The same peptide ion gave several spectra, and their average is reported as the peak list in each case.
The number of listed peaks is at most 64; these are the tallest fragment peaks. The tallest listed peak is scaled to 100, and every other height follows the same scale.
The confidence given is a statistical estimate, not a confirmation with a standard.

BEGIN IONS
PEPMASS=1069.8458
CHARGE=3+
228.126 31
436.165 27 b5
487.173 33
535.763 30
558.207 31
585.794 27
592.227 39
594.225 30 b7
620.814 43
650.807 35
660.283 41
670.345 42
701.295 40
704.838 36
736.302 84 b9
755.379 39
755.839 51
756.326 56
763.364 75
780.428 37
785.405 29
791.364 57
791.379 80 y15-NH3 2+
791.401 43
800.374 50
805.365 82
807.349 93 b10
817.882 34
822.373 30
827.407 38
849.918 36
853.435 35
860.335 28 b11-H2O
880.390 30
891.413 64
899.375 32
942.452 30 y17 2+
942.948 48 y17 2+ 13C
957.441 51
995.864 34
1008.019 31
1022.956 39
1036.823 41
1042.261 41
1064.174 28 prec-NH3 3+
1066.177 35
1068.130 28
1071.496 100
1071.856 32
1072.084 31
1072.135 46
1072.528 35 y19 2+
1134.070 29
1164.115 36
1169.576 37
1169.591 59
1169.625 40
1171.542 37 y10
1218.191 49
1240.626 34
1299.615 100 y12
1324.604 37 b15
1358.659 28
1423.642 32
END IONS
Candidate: SSSSSSAAAAADALFWVGEIGANDYAYTVVAR
Certainty: 90%
PTMs: none | Monoisotopic mass: 3206.5156 Da | Matched intensity: 24% | Bonds covered: 8 of 31

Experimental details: The sample was sourced from Zea mays. Fragmentation = CID.